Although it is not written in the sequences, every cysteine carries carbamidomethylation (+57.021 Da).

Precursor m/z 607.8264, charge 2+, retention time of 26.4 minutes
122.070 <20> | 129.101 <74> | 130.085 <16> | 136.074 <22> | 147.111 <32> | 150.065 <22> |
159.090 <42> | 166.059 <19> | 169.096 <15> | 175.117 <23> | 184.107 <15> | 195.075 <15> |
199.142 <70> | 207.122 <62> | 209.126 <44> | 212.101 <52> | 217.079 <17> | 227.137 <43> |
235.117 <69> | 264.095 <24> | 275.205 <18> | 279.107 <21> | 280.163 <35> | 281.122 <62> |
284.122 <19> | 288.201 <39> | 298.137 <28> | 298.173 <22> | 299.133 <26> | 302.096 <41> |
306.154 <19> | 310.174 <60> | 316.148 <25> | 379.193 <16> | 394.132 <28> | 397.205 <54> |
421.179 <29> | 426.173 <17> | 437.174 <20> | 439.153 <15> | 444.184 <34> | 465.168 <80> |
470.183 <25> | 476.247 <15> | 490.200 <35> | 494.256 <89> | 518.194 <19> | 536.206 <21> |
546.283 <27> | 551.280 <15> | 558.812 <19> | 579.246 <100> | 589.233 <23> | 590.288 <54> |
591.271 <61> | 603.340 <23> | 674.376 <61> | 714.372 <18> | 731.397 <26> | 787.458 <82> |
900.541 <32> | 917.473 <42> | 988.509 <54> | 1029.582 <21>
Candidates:
1. [Delta:H(2)C(2)]-LSAWQNDVKK - 0.45
Observed mass: 1213.638 Da
Peak assignments: y(1)-H2O (129.101), y(1)-NH3 (130.085), y(1) (147.111), imm(W) (159.090), a(2) (199.142), b(2)-H2O (209.126), b(2) (227.137), y(2) (275.205), b(3)-H2O (280.163), b(3) (298.173), y(5) (603.340), y(6)-NH3 (714.372), y(6) (731.397), y(7) (917.473), y(8) (988.509)

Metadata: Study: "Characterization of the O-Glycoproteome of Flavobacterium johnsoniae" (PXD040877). organism=Flavobacterium johnsoniae UW101. Recorded for this sample: strain: UW101; material: soluble fraction; extract: SDS-PAGE gel bands, trypsin digest. Enzyme: trypsin. The measurements were made on Orbitrap Fusion Lumos.